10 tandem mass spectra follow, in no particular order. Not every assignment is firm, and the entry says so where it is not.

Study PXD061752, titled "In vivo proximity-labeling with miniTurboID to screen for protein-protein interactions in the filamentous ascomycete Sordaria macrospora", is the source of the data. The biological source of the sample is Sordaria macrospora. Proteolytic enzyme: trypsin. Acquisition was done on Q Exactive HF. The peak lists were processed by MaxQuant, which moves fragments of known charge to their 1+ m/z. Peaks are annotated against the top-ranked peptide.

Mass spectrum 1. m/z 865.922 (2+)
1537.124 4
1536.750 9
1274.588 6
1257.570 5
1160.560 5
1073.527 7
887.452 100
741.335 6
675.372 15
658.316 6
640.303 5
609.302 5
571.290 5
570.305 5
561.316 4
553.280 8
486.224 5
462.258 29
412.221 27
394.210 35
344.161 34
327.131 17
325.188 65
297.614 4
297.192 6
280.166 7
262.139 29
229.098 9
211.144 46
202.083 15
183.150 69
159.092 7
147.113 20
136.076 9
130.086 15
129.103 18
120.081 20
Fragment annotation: y1+ (147.113), y2+ (262.139), y4+ (462.258), y5+ (561.316), y6+ (675.372), y8+ (887.452), y9+ (1073.527), y10+ (1160.560), y11+ (1274.588), b3+ (344.161), b5+ (571.290), b6+ (658.316), y1-H2O+ (129.103), y1-NH3+ (130.086), y11-NH3+ (1257.570), b2-H2O+ (229.098), b5-H2O+ (553.280), b6-H2O+ (640.303), internal PL-CO (183.150), internal NS (202.083), internal PL (211.144), internal PLN (325.188), internal PDN (327.131), internal PLNS (412.221), imm. F (120.081), imm. W (159.092)
Peptide: [Formyl]-FAPLNSWPDNVSLDK
Conf.: 85%
Also possible: none close
Intensity explained: 86%; Neutral mass: 1729.829 Da

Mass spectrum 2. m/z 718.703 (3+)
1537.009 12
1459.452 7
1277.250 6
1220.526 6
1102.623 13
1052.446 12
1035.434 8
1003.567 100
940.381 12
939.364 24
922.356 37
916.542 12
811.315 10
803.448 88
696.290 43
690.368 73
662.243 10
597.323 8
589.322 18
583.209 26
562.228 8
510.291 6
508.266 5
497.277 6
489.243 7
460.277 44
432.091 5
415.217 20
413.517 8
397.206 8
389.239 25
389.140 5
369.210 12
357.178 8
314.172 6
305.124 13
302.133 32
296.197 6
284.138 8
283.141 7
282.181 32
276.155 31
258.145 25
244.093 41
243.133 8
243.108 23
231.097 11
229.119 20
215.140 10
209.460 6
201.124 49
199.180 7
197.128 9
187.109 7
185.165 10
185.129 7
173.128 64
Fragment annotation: y2+ (276.155), y3+ (389.239), y4+ (460.277), y5+ (589.322), y6+ (690.368), y7+ (803.448), y8+ (916.542), y9+ (1003.567), y10+ (1102.623), b2+ (243.108), b5+ (583.209), b6+ (696.290), b7+ (811.315), b8+ (939.364), b9+ (1052.446), y2-H2O+ (258.145), b8-NH3+ (922.356), b9-NH3+ (1035.434), internal SI-CO (173.128), internal AL (185.129), internal VS (187.109), internal LT-H2O (197.128), internal SI (201.124), internal LT (215.140), internal ID (229.119), internal TE (231.097), internal LE (243.133), internal EN (244.093), internal TEA (302.133), internal EAL (314.172), internal ENI (357.178), internal LTEA (415.217)
Peptide: NQD[Dehydrated]ENIDQLVSILTEALEK
Conf.: 70%
Also possible: NQDE[Dehydrated]NIDQLVSILTEALEK (15%)
Neutral mass: 2153.087 Da

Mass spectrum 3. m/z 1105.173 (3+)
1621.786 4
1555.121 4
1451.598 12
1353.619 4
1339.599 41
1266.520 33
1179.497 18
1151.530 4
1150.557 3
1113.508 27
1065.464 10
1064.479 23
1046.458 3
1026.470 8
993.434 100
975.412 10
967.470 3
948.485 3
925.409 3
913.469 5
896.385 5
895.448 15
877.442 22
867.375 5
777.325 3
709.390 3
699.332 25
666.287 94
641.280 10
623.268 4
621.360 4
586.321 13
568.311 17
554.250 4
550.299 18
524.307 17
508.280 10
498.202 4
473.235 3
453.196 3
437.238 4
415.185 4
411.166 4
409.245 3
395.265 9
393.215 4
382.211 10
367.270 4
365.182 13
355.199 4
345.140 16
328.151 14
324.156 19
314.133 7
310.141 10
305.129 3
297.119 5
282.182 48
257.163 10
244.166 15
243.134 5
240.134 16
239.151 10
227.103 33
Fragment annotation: y2+ (244.166), y3+ (411.166), y4+ (498.202), y6+ (666.287), y8+ (896.385), y9+ (993.434), y10+ (1064.479), y11+ (1179.497), y12+ (1266.520), y14+ (1451.598), b3+ (345.140), b4+ (473.235), b6+ (699.332), b8+ (925.409), b9+ (1026.470), b10+ (1113.508), b12+ (1339.599), y6-H3PO4+ (568.311), y7-H2O+ (777.325), y9-H3PO4+ (895.448), y9-H2O+ (975.412), y10-H2O+ (1046.458), y14-H3PO4+ (1353.619), internal PE (227.103), internal LE (243.134), internal QK (257.163), internal PLA (282.182), internal PET-H2O (310.141), internal SPE (314.133), internal PEP (324.156), internal PET (328.151), internal KPE (355.199), internal PLAL (395.265), internal PETS (415.185), internal PEPL (437.238), internal PEPE (453.196), internal PEPLA (508.280), internal PLALE (524.307), internal PEPET (554.250), internal PEPLAL (621.360), internal PEPETS (641.280)
Peptide: SEQKPEPETSPEPLALEGQSDAPTEPASS[Phospho]PK
Conf.: 98%
Also possible: none close
Intensity explained: 81%; Neutral mass: 3312.497 Da

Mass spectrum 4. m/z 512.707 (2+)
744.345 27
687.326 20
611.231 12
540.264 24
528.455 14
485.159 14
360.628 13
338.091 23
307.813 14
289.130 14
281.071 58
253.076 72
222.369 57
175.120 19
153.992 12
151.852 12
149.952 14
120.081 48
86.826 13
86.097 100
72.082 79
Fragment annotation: y1+ (175.120), y4+ (540.264), y5+ (687.326), y6+ (744.345), b2+ (281.071), b3+ (338.091), b4+ (485.159), y2-NH3+ (289.130), a2+ (253.076), imm. F (120.081)
Peptide: C[Pyro-carbamidomethyl]HGFAYMR
Conf.: 35%
Also possible: none close
Neutral mass: 1023.399 Da

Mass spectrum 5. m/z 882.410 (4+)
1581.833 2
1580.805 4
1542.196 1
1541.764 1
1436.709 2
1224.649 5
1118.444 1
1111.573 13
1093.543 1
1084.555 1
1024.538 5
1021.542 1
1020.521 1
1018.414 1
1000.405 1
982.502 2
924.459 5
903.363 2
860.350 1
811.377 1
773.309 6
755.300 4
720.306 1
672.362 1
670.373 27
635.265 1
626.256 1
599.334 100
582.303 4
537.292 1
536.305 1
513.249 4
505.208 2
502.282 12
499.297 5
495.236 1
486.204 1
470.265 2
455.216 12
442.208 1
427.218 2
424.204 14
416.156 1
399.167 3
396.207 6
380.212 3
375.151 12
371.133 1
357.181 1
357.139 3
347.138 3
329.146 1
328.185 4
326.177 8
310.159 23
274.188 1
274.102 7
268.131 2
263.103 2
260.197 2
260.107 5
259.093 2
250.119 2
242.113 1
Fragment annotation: y2+ (274.188), y4+ (502.282), y5+ (599.334), y6+ (670.373), y7+ (1024.538), y8+ (1111.573), y9+ (1224.649), y13+ (1580.805), b3+ (274.102), b4+ (375.151), b7+ (773.309), b8+ (860.350), b10+ (1018.414), y5-NH3+ (582.303), b4-H2O+ (357.139), b7-H2O+ (755.300), b10-H2O+ (1000.405), internal EE (259.093), internal MQ (260.107), internal SMQ (347.138), internal PDW (399.167), internal PVEE (455.216), internal PTSAL (470.265), internal SK[Biotin]A-H2O (495.236), internal SK[Biotin]A (513.249)
Peptide: SGETPDWSASMQSQPVEEPTSALSK[Biotin]APPMVR
Conf.: 40%
Also possible: none close
Neutral mass: 3525.611 Da

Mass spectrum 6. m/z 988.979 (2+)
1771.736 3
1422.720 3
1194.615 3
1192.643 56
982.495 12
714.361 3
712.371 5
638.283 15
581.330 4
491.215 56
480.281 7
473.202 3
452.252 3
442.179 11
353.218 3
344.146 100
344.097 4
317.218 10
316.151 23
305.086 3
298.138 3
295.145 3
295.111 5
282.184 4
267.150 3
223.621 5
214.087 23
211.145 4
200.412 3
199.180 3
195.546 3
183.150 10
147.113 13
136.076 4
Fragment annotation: y1+ (147.113), y3+ (317.218), y4+ (480.281), y5+ (581.330), y6+ (712.371), y9+ (982.495), y11+ (1192.643), b3+ (344.146), b4+ (491.215), b5+ (638.283), b4-H2O+ (473.202), a3+ (316.151), internal PI-CO (183.150), internal PI (211.145), internal FF-CO (267.150), internal PIA (282.184), internal FM[Oxidation] (295.111), internal FF (295.145), internal PIAA (353.218), internal FFM[Oxidation] (442.179), imm. Y (136.076)
Peptide: [Formyl]-TDVFFM[Oxidation]PIAAQMTYGIK
Conf.: 90%
Also possible: none close
Intensity explained: 85%; Neutral mass: 1975.943 Da

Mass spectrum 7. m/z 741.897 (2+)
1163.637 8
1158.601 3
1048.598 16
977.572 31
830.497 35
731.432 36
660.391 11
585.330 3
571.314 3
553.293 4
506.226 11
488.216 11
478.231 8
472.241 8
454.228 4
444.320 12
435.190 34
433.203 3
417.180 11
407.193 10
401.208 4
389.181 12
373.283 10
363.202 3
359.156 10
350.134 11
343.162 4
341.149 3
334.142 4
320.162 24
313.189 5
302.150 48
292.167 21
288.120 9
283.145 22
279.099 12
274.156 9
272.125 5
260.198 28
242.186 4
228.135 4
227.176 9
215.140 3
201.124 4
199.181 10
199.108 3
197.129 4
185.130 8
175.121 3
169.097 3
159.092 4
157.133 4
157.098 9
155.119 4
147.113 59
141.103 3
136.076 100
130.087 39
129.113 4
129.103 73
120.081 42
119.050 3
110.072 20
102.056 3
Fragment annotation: y1+ (147.113), y2+ (260.198), y3+ (373.283), y4+ (444.320), y6+ (660.391), y7+ (731.432), y8+ (830.497), y9+ (977.572), y10+ (1048.598), y11+ (1163.637), b1+ (157.098), b2+ (320.162), b3+ (435.190), b4+ (506.226), y1-NH3+ (130.087), y2-H2O+ (242.186), b2-H2O+ (302.150), b3-H2O+ (417.180), b4-H2O+ (488.216), a1+ (129.103), a2+ (292.167), a3+ (407.193), a4+ (478.231), internal AL-CO (157.133), internal AL (185.130), internal LI-CO (199.181), internal LI (227.176), internal YD (279.099), internal ASE (288.120), internal DAF (334.142), internal YDA (350.134), internal ASEA (359.156), internal SEAL (401.208), imm. E (102.056), imm. F (120.081), imm. Y (136.076)
Peptide: [Formyl]-KYDAFVASEALIK
Conf.: 70%
Also possible: K[Formyl]YDAFVASEALIK (15%)
Neutral mass: 1481.779 Da

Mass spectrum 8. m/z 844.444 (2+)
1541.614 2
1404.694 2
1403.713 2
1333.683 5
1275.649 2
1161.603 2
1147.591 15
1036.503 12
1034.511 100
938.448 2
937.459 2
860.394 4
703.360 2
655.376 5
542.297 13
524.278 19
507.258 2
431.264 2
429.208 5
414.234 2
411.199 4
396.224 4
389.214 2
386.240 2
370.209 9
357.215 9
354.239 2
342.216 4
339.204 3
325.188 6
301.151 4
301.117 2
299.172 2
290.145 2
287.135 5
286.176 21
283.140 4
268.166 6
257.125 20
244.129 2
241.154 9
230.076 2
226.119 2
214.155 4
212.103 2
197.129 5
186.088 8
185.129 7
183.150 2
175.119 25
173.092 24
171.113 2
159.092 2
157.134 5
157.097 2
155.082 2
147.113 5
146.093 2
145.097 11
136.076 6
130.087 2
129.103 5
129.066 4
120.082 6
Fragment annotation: y1+ (147.113), b2+ (244.129), b3+ (301.151), b4+ (414.234), b5+ (542.297), b6+ (655.376), y1-NH3+ (130.087), b2-H2O+ (226.119), b3-H2O+ (283.140), b4-H2O+ (396.224), b5-H2O+ (524.278), a1+ (129.103), a4+ (386.240)
Peptide: K[Formyl]SGIQIIKEEEEEK
Conf.: 25%
Also possible: [Formyl]-KSGIQIIKEEEEEK (5%); KS[Formyl]GIQIIKEEEEEK (5%)
Neutral mass: 1686.873 Da

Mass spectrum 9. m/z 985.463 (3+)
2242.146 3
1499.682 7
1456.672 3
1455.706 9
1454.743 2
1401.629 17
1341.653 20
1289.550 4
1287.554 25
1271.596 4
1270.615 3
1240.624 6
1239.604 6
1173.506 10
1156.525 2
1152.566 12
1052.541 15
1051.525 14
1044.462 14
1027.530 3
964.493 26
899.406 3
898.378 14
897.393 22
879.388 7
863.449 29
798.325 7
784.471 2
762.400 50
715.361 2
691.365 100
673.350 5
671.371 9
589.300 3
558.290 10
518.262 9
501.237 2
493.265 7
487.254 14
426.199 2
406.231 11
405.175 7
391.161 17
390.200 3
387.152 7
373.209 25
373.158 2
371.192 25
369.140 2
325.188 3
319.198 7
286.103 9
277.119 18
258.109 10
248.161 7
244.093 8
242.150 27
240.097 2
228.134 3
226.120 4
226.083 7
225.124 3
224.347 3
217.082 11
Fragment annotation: y2+ (248.161), y3+ (319.198), y4+ (406.231), y5+ (493.265), y7+ (691.365), y8+ (762.400), y9+ (863.449), y10+ (964.493), y11+ (1051.525), y12+ (1152.566), y13+ (1239.604), b7+ (798.325), b8+ (897.393), b9+ (1044.462), b10+ (1173.506), b11+ (1287.554), y7-H2O+ (673.350), b8-H2O+ (879.388), internal SE (217.082), internal EN-H2O (226.083), internal PQ (226.120), internal QV (228.134), internal EN (244.093), internal FE (277.119), internal PQV (325.188), internal TTAP (371.192), internal FEN (391.161)
Peptide: [Formyl]-EGDDKPQVFENIVSESTSTTAPTSSATK
Conf.: 85%
Also possible: none close
Intensity explained: 63%; Neutral mass: 2953.367 Da

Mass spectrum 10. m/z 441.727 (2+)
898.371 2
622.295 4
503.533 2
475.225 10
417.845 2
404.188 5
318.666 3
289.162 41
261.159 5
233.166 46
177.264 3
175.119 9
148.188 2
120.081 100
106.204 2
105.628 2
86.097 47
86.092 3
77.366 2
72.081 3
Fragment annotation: y1+ (175.119), y2+ (289.162), y3+ (404.188), y4+ (475.225), y5+ (622.295), b2+ (261.159), a2+ (233.166), imm. L/I (86.097), imm. F (120.081)
Peptide: FLFAN[Deamidated]NR
Conf.: 98%
Also possible: none close
Intensity explained: 91%; Neutral mass: 881.439 Da